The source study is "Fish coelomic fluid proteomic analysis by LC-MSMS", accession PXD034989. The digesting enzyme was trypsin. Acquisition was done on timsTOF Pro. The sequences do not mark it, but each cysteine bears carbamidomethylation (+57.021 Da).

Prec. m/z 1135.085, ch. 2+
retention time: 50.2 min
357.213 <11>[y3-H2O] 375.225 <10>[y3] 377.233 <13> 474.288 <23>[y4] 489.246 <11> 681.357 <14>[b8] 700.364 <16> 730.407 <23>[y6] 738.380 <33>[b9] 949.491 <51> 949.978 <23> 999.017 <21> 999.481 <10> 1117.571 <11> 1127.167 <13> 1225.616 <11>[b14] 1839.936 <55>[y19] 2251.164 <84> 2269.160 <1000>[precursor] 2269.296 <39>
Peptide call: VSSVGPPGGPTTSTGSGIQQVEVK
Confidence: very likely, 90%
Elemental formula: C96H161N27O36
Theoretical neutral mass: 2268.1598 Da
Cleavages seen: 7 of 23
Precursor neutral mass: 2268.155 Da
Residues whose order the peaks leave open: V1-G5, P6-G8, P10-T14, G15-I18, E22-K24